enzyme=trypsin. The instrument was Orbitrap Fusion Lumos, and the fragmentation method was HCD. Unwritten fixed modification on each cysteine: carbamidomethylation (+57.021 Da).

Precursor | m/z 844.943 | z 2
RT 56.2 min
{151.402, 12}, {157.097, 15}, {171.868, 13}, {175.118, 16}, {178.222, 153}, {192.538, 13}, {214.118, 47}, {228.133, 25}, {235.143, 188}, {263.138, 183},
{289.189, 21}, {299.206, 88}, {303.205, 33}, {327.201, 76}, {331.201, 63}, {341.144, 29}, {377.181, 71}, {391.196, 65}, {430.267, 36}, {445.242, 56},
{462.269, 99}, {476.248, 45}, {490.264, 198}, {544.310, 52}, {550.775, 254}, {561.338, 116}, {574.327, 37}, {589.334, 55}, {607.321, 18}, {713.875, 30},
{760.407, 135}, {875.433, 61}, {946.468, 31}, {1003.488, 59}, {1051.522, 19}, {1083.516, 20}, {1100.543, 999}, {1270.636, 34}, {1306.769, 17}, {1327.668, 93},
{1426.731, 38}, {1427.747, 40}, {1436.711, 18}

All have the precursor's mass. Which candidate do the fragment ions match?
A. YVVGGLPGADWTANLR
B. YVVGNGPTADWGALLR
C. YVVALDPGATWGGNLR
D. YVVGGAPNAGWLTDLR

A (YVVGGLPGADWTANLR).

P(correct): 0.99
Interpreted peaks:
| m/z | ion |
|---|---|
| 157.097 | int VG |
| 175.118 | y(1) |
| 214.118 | int VGG |
| 228.133 | int NL |
| 235.143 | a(2) |
| 263.138 | b(2) |
| 327.201 | int VGGL |
| 341.144 | int PGAD |
| 476.248 | b(5) |
| 550.775 | y(10)++ |
| 561.338 | a(6) |
| 574.327 | y(5) |
| 589.334 | b(6) |
| 607.321 | y(11)++ |
| 713.875 | y(14)++ |
| 760.407 | y(6) |
| 875.433 | y(7) |
| 946.468 | y(8) |
| 1003.488 | y(9) |
| 1083.516 | y(10)-NH3 |
| 1100.543 | y(10) |
| 1270.636 | y(12) |
| 1327.668 | y(13) |
| 1426.731 | y(14) |